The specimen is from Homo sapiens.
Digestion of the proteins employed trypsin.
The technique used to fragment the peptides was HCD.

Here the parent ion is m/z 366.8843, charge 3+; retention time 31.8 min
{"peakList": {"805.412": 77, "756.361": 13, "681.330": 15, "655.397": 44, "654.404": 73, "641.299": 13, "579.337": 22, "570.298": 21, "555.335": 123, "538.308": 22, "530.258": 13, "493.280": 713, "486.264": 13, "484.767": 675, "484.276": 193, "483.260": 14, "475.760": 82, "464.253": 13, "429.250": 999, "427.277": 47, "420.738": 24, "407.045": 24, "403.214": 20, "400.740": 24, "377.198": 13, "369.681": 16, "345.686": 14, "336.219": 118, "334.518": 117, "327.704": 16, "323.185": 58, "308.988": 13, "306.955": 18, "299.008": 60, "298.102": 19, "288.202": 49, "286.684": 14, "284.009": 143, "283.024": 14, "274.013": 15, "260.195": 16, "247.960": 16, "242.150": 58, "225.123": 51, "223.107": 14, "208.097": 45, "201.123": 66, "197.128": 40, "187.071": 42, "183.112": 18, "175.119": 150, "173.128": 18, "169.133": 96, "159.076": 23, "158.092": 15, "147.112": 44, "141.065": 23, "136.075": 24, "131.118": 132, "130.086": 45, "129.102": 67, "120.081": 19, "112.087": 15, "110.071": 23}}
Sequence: LQGEVQRLR
Reliability: 99%
Mods: none; Elemental formula: C46H83N17O14; Calculated monoisotopic mass: 1097.6305 Da; Precursor error: +0.5 ppm; Cleavages seen: 7 of 8; Taxon: Homo sapiens; Precursor neutral mass: 1097.631 Da; Stretches of unproven order: Q6-R7
Peak assignments: 112.09: R-17 immonium, 158.09: y1-17, 159.08: int. GE-28, 175.12: y1, 187.07: int. GE, 225.12: b2-17, 242.15: b2, 286.68: y4(2+), 288.20: y2, 327.70: y5-17(2+), 336.22: y5(2+), 400.74: y6(2+), 420.74: y7-17(2+), 427.28: y3-17, 429.25: y7(2+), 484.28: y8-18(2+), 484.77: y8-17(2+), 493.28: y8(2+), 555.34: y4-17, 654.40: y5-17